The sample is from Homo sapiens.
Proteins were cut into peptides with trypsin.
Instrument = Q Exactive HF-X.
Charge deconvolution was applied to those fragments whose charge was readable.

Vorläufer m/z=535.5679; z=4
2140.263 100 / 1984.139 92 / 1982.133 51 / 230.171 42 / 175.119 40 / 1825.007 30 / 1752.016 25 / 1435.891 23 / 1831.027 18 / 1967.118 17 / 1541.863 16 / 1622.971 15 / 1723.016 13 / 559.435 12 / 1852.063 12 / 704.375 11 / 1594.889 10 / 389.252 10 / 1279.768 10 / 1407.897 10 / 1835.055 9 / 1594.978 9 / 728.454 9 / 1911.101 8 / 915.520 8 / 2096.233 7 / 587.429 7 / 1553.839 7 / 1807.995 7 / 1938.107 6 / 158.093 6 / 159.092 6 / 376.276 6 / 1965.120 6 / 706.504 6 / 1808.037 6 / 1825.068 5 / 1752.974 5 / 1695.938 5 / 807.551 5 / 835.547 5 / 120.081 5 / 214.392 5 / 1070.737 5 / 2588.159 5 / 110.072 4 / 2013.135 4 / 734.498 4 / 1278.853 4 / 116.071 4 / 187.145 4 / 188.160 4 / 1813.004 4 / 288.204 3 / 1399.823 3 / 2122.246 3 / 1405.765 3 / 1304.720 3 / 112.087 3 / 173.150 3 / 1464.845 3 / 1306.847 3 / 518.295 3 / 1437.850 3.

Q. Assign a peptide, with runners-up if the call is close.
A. [+229.1629]-K[+229.1629]FTNK[+229.1629]EWETIR (0.99)

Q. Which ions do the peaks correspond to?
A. 175.12 is y1; 288.20 is y2; 389.25 is y3; 518.30 is y4; 704.38 is y5; 1304.72 is y8; 1405.77 is y9; 587.43 is b1; 734.50 is b2; 835.55 is b3; 1306.85 is b5; 1435.89 is b6; 1852.06 is b9; 158.09 is y1-NH3; 559.44 is a1; 706.50 is a2; 807.55 is a3; 1278.85 is a5; 1407.90 is a6; 112.09 is R-NH3 immonium; 120.08 is F immonium; 159.09 is W immonium; 230.17 is intact tag

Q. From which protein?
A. L-aminoadipate-semialdehyde dehydrogenase-phosphopantetheinyl transferase (AASDHPPT, Q9NRN7), residues 151 to 161.

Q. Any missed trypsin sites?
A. 2, after K1 and K5.

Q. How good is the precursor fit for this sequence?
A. Theoretical m/z = 535.5687, thus error = -1.5 ppm.

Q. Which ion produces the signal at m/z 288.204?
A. The ion observed at m/z 288.204 is y2. It represents the last 2 residues (IR), charge 1+.